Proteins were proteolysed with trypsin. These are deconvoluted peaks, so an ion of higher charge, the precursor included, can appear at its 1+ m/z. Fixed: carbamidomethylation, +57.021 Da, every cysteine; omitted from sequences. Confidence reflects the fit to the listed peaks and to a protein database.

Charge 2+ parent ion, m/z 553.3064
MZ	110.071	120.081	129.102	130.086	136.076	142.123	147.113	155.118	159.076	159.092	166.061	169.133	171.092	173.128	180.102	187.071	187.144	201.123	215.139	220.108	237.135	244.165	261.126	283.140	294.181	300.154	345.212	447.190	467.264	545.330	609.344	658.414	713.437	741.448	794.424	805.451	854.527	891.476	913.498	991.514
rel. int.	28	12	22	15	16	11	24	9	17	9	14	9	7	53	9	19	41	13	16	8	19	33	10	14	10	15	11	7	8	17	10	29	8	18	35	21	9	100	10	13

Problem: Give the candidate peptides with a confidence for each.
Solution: LTPGQLAMFK
Est. probability: 90%
Runners-up: -

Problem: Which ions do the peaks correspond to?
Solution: {"y8+": 891.476, "a2+": 187.144, "y7+": 794.424, "y1+": 147.113, "y1-H2O+": 129.102, "b2+": 215.139, "y1-NH3+": 130.086, "internal-PGQ": 283.140, "Imm-F": 120.081, "y5+": 609.344, "y2+": 294.181, "internal-PGQLA": 467.264}

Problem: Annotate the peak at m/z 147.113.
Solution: Peak m/z 147.113 -> y1+: the last residue (K), charge 1+.

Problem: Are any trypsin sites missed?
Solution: No missed cleavages.

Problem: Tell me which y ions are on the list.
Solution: y1, y2, y5, y7 and y8.

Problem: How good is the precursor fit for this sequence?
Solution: m/z (calc) = 553.3074; error = -1.7 ppm.